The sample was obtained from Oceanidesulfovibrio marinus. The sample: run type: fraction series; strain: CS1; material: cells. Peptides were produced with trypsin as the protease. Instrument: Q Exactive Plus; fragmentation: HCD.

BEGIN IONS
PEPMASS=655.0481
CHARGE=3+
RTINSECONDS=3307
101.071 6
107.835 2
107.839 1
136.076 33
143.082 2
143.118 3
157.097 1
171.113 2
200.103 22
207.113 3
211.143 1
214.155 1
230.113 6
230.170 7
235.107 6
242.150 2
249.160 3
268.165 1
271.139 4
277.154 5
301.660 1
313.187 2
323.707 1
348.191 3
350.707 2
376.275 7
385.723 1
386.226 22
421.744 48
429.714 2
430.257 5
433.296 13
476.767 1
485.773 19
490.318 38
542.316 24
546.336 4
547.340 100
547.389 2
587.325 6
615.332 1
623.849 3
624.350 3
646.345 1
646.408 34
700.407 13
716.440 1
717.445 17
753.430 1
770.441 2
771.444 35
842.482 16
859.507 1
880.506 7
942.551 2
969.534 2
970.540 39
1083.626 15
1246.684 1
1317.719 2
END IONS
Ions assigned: 376.275 y1 +K(tmt), 433.296 y2 +G, 490.318 y3 +G, 547.340 y4 +G, 646.408 y5 +V, 323.707 y5(2+), 717.445 y6 +A, 880.506 y7 +Y, 587.325 b3 +(tmt)-LED, 700.407 b4 +L, 771.444 b5 +A, 842.482 b6 +A, 970.540 b7 +Q, 1083.626 b8 +L, 1246.684 b9 +Y, 1317.719 b10 +A, 623.849 y11-NH3(2+), 753.430 b5-H2O, 942.551 a7, 143.082 int. AA, 143.118 int. AV-CO, 157.097 int. VG, 171.113 int. AV, 200.103 int. AQ, 207.113 int. YA-CO, 214.155 int. QL-CO, 235.107 int. YA, 242.150 int. QL, 249.160 int. LY-CO, 271.139 int. AAQ, 277.154 int. LY, 313.187 int. AQL, 348.191 int. LYA, 101.071 immonium Q, 136.076 immonium Y, 230.170 intact tag, 624.350 y11-NH3(2+)+i
Peptide call: (tmt)-LEDLAAQLYAVGGGK(tmt) (confidence 99%)
Theoretical neutral mass: 1962.1192 Da
Observed mass: 1962.122 Da
Residues whose order the peaks leave open: L1-D3